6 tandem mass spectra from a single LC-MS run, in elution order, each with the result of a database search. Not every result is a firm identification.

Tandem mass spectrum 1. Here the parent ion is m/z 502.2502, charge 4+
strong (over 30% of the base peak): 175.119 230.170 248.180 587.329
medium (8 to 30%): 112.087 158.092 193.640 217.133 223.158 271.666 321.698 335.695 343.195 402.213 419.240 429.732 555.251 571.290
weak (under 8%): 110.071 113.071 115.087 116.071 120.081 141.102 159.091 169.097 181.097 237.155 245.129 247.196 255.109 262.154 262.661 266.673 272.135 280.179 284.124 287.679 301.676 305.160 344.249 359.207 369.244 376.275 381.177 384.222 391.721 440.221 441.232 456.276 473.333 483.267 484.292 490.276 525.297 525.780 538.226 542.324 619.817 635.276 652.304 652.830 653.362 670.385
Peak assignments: y1 +R = 175.12, y3 +PF = 419.24, y4 +A = 490.28, y5 +P = 587.33, y7++ +RD = 429.73, y10++ +PAD = 571.29, y11++ +P = 619.82, b1++ +(tmt)-R = 193.64, b2++ +S = 237.16, y1-NH3 = 158.09, y2-NH3 = 305.16, y3-NH3 = 402.21, b2-NH3 = 456.28, b3-H3PO4 = 542.32, b3-H3PO4++ = 271.67, b4-H3PO4 = 670.39, b4-H3PO4++ = 335.70, b5-H3PO4++ = 384.22, b8-H3PO4++ = 525.78, internal PA-CO = 141.10, internal PA = 169.10, internal PF-CO = 217.13, internal PF = 245.13, internal DR = 272.14, internal PAD = 284.12, internal PPAD = 381.18, internal PADRD = 555.25, internal PPADRD = 652.30, imm. R-NH3 = 112.09, imm. F = 120.08, whole tag = 230.17
Plausible peptides:
- (tmt)-RSS(ph)QPPADRDPAPFR, 90%
- (tmt)-RS(ph)SQPPADRDPAPFR, 10%
Precursor error: -0.8 ppm
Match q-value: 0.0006

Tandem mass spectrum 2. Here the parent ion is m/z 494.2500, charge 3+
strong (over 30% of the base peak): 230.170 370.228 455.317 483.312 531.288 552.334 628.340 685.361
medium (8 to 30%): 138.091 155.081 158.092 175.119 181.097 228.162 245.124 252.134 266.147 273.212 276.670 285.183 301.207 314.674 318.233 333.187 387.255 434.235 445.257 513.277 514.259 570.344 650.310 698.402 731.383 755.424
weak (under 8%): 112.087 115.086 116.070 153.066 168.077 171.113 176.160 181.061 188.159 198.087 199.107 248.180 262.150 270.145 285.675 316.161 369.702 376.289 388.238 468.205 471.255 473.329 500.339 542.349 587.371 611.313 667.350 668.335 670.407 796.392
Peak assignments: y1 +R = 175.12, y2 +S = 262.15, y3 +A = 333.19, y4 +T = 434.24, y5 +P = 531.29, y5++ = 266.15, y6 +P = 628.34, y6++ = 314.67, y7 +G = 685.36, b1 +(tmt)-A = 301.21, b2 +S(ph) = 468.21, y1-NH3 = 158.09, y2-NH3 = 245.12, y3-NH3 = 316.16, y5-H2O = 513.28, y5-NH3 = 514.26, y6-NH3 = 611.31, y7-H2O = 667.35, b2-H3PO4 = 370.23, b3-H3PO4 = 483.31, b4-H3PO4 = 570.34, b4-H2O = 650.31, b5-H3PO4 = 698.40, b6-H3PO4 = 755.42, a1 = 273.21, internal GP = 155.08, internal PT-CO = 171.11, internal PT-H2O = 181.10, internal PT = 199.11, internal GPP = 252.13, internal PTA = 270.15, imm. R-NH3 = 112.09, whole tag = 230.17
Plausible peptides:
- (tmt)-AS(ph)ISQGPPTASR, 99%
Precursor error: -0.3 ppm

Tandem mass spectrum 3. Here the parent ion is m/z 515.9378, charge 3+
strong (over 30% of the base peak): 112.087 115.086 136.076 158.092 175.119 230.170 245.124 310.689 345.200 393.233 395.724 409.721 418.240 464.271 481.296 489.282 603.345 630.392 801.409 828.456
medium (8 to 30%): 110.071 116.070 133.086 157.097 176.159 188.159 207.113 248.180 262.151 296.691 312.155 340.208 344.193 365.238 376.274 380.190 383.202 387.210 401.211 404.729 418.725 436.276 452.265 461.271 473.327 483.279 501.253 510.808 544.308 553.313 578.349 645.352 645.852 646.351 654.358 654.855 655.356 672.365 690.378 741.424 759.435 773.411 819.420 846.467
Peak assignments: y1 +R = 175.12, y2 +S = 262.15, y4 +GV = 418.24, y6 +IV = 630.39, y7 +E = 759.44, b1 +(tmt)-Y = 393.23, b2 +A = 464.27, b3++ +R = 310.69, y1-NH3 = 158.09, y2-NH3 = 245.12, y3-NH3 = 344.19, y4-NH3 = 401.21, y7-H2O = 741.42, y8-H3PO4 = 828.46, b3-NH3 = 603.35, b4-H3PO4++ = 345.20, b5-H3PO4++ = 409.72, b8-H3PO4++ = 544.31, a1 = 365.24, a2 = 436.28, precursor-H3PO4+++ = 483.28, internal VG = 157.10, imm. R-NH3 = 112.09, imm. Y = 136.08, whole tag = 230.17
Plausible peptides:
- (tmt)-YARS(ph)EIVGVSR, 99%
Precursor error: +0.0 ppm
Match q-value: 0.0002

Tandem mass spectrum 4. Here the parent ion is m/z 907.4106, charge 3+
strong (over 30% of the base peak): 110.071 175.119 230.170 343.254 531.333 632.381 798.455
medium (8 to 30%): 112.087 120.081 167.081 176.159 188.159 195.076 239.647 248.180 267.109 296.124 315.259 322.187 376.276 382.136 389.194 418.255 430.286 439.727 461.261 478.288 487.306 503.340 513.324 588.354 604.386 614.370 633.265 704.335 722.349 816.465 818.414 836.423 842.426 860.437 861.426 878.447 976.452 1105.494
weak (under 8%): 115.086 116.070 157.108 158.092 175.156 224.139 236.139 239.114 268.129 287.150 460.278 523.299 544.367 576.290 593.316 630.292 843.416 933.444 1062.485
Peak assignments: y1 +R = 175.12, y3 +FR = 478.29, y3++ = 239.65, y4 +D = 593.32, y7 +GVE = 878.45, y7++ = 439.73, y10++ +HED = 630.29, b1 +(tmt)-L = 343.25, b2 +S = 430.29, b3 +T = 531.33, b4 +T = 632.38, b6 +PS = 816.47, y1-H2O = 157.11, y1-NH3 = 158.09, y3-H2O = 460.28, y3-NH3 = 461.26, y4-NH3 = 576.29, y7-H2O = 860.44, y7-NH3 = 861.43, y8-NH3 = 976.45, y9-NH3 = 1105.49, b3-H2O = 513.32, b4-H2O = 614.37, b6-H2O = 798.46, a1 = 315.26, a3 = 503.34, a4 = 604.39, internal HE-CO = 239.11, internal HE = 267.11, internal HED = 382.14, imm. H = 110.07, imm. R-NH3 = 112.09, imm. F = 120.08, whole tag = 230.17
Plausible peptides:
- (tmt)-LSTTPSPTS(ph)S(ph)LHEDGVEDFRR, 20%
- (tmt)-LSTTPSPT(ph)S(ph)SLHEDGVEDFRR, 20%
- (tmt)-LSTTPSPT(ph)SS(ph)LHEDGVEDFRR, 20%
- (tmt)-LSTTPS(ph)PTS(ph)SLHEDGVEDFRR, 15%
- another sequence or form, 25%

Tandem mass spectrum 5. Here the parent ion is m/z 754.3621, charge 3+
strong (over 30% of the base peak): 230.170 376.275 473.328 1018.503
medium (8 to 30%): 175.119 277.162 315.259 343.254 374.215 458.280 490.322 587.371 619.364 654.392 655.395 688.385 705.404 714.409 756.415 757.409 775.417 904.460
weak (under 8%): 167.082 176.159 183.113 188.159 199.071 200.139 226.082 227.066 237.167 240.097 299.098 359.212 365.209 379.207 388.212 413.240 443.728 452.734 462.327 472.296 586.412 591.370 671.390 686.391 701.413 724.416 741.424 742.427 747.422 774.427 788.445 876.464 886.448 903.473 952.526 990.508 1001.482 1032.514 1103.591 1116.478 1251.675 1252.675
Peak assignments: y1 +K(tmt) = 376.28, y2 +P = 473.33, y2++ = 237.17, y3 +N = 587.37, y4 +N = 701.41, y5 +S = 788.45, y6 +D = 903.47, y7 +E = 1032.51, b1 +(tmt)-L = 343.25, b2 +F = 490.32, b3 +E = 619.36, b7 = 1116.48, y6-NH3 = 886.45, y6-NH3++ = 443.73, b4-H3PO4 = 688.39, b5-H3PO4 = 775.42, b6-H3PO4 = 904.46, b7-H3PO4 = 1018.50, a1 = 315.26, a2 = 462.33, a3 = 591.37, whole tag = 230.17
Plausible peptides:
- (tmt)-LFES(ph)SENIEDSNNPK(tmt), 55%
- (tmt)-LFESS(ph)ENIEDSNNPK(tmt), 45%

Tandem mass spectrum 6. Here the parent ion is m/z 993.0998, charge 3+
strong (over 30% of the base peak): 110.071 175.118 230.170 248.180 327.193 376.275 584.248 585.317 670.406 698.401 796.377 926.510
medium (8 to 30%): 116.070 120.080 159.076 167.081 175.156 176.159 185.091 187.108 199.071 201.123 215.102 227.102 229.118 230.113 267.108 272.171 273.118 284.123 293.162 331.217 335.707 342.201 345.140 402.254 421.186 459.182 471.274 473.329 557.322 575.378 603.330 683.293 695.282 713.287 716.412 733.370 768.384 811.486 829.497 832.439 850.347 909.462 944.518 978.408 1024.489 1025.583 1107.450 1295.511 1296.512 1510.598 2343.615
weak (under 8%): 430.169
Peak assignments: y1 +R = 175.12, y3 +MD = 421.19, y4 +Y = 584.25, y5 +E = 713.29, y6 +H = 850.35, y7 +Q = 978.41, y8 +E = 1107.45, y10 +GM = 1295.51, y12 +SQ = 1510.60, b1 +(tmt)-T = 331.22, b2 +A = 402.25, b4 +S(ph)N = 683.29, b5 +I = 796.38, b6 +I = 909.46, b7 +D = 1024.49, y2-NH3 = 273.12, y5-H2O = 695.28, b3-H3PO4 = 471.27, b4-H3PO4 = 585.32, b5-H3PO4 = 698.40, b6-H3PO4 = 811.49, b7-H3PO4 = 926.51, b8-H3PO4 = 1025.58, a5 = 768.38, internal SA = 159.08, internal VS = 187.11, internal ID-CO = 201.12, internal DV = 215.10, internal ID = 229.12, internal SAA = 230.11, internal HE = 267.11, internal IID = 342.20, internal SAAD = 345.14, internal HEY = 430.17, imm. H = 110.07, whole tag = 230.17, y10 iso1 = 1296.51
Plausible peptides:
- (tmt)-TAS(ph)NIIDVSAADSQGMEQHEYMDR, 99%
Precursor error: -1.9 ppm
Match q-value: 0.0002

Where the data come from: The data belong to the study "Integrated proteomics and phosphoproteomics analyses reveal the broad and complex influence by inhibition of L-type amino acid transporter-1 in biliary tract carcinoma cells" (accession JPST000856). organism=Homo sapiens. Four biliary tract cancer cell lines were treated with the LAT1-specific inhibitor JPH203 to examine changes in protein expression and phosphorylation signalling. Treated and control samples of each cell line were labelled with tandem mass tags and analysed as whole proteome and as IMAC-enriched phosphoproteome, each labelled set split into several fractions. Sample details: strain: KKU-213; material: biliary tract cancer cells; extract: IMAC phosphopeptide enrichment. Digest: trypsin. Mass spectrometer: Q Exactive.